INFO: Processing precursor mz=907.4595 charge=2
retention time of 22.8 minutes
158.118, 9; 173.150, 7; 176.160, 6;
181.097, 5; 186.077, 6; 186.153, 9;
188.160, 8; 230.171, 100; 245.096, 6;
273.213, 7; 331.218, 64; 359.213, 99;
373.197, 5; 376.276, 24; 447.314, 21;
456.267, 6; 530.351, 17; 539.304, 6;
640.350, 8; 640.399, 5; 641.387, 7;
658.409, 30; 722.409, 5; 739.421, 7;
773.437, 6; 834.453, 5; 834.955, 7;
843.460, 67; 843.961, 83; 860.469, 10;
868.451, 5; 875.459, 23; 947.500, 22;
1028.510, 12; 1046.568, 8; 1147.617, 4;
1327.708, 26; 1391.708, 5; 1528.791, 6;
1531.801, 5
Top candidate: [TMT6plex]-EPM[Oxidation]TVSSDQM[Oxidation]AK[TMT6plex], 90%
PTMs: a TMT 6/10/11-plex tag on the N-terminus, oxidation on M3, oxidation on M10 and a TMT 6/10/11-plex tag on K12
Chemical formula: C69[13C]8H130N16[15N]2O27S2
Calculated monoisotopic mass: 1812.9003 Da
Share of listed intensity explained: 63%
Bonds covered: 5 of 11
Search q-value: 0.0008
Protein match: Carbonic anhydrase 3 (Ca3, P16015)
Organism: Mus musculus
Stretches of unproven order: M3-D8, Q9-M10
Interpreted peaks:
whole tag	230.171
a1	331.218
b1	359.213
y1	376.276
y2	447.314
b2	456.267
y3-CH4SO	530.351
b3-CH4SO	539.304
b4-CH4SO	640.350
y4-CH4SO	658.409
y4	722.409
b5-CH4SO	739.421
y5-CH4SO	773.437
y6-CH4SO	860.469
parent-CH4SO^2	875.459
y7-CH4SO	947.500
b8-CH4SO	1028.510
y8-CH4SO	1046.568
y9-CH4SO	1147.617
y11-CH4SO	1391.708

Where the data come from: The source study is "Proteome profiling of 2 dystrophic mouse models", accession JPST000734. The biological material was derived from Mus musculus. Digestion protease: trypsin. Mass spectrometer: Q Exactive. Fragmentation method: HCD.